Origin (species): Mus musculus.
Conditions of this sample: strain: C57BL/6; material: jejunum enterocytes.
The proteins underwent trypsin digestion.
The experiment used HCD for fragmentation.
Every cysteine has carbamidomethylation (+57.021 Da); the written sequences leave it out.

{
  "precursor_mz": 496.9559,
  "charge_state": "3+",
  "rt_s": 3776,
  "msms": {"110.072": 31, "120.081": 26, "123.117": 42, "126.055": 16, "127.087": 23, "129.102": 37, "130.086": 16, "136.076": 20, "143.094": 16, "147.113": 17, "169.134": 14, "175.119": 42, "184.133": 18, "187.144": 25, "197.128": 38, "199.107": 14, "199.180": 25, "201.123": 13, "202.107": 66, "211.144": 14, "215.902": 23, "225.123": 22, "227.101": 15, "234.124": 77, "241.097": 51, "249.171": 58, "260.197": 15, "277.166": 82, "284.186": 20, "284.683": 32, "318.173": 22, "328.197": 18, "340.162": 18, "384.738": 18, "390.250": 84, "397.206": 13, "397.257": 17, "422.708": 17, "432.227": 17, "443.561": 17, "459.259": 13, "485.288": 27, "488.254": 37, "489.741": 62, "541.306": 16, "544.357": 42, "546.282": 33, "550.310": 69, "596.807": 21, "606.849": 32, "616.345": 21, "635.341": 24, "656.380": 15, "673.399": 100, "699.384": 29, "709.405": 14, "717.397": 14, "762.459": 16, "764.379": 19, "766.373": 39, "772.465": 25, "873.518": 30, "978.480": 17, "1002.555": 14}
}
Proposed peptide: (+26)-IHLPETVEQLRK, 0.80
Marked peaks:
m/z 673.399: y5
m/z 390.250: b3
m/z 277.166: b2
m/z 550.310: y9²⁺
m/z 249.171: a2
m/z 544.357: y4
m/z 129.102: y1-H2O
m/z 606.849: y10²⁺
m/z 110.072: imm(H)
m/z 873.518: y7
m/z 699.384: b6-H2O
m/z 772.465: y6
m/z 616.345: b5
m/z 328.197: y5-H2O²⁺
m/z 147.113: y1
m/z 541.306: y9-H2O²⁺
m/z 130.086: y1-NH3
m/z 656.380: y5-NH3
m/z 717.397: b6
m/z 1002.555: y8